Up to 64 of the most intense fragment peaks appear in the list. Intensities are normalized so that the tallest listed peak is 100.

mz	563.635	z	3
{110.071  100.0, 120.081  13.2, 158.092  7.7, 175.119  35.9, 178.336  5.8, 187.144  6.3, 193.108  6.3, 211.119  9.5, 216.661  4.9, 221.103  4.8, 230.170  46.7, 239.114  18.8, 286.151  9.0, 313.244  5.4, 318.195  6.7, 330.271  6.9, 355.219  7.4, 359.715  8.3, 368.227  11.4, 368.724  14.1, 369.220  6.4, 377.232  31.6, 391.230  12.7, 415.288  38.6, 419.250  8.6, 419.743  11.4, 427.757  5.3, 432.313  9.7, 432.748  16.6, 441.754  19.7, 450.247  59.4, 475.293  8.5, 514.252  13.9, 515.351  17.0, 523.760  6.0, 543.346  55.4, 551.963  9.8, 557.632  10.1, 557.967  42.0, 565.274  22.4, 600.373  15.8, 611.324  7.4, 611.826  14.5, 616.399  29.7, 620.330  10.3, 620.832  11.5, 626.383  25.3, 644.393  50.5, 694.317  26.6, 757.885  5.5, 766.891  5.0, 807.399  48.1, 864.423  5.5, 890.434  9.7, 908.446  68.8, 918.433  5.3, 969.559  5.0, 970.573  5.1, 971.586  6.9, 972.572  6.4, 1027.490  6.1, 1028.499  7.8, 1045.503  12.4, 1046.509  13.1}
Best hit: K(+229.16)GQTHTLEDFQR
Chance of being right: 0.90
Runners-up: (+229.16)-KGQTHTLEDFQR - 0.05
Modifications: a TMT 6/10/11-plex tag on K1; Calculated monoisotopic mass: 1687.8845 Da; Share of listed intensity explained: 74%; Bonds covered: 9 of 11; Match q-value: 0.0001; Protein: 3-hydroxyacyl-CoA dehydrogenase type-2 (HSD17B10, Q99714); Species: Homo sapiens; Observed mass: 1687.883 Da
Labelled peaks (top candidate): 110.07 (immonium H), 120.08 (immonium F), 158.09 (y1-NH3), 175.12 (y1), 211.12 (internal-TH-CO), 221.10 (internal-TH-H2O), 230.17 (whole tag), 239.11 (internal-TH), 286.15 (y2-NH3), 330.27 (a1), 391.23 (b5^2), 415.29 (b2), 432.75 (b6-H2O^2), 441.75 (b6^2), 450.25 (y3), 514.25 (y8-H2O^2), 515.35 (a3), 543.35 (b3), 557.63 (p-H2O^3), 565.27 (y4), 611.32 (b9-H2O^2), 616.40 (a4), 620.33 (b9^2), 620.83 (b9^2 M+1), 626.38 (b4-H2O), 644.39 (b4), 694.32 (y5), 807.40 (y6), 890.43 (y7-H2O), 908.45 (y7), 1027.49 (y8-H2O), 1028.50 (y8-H2O M+1), 1045.50 (y8), 1046.51 (y8 M+1)

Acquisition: The sample under study is from Homo sapiens. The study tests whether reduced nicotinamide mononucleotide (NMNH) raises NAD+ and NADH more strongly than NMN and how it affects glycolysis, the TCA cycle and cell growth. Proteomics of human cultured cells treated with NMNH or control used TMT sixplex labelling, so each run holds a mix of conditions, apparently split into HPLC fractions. Experimental condition: material: cultured cells. Proteolytic enzyme: trypsin. For these measurements the instrument was Orbitrap Fusion Lumos and fragmentation was done by HCD.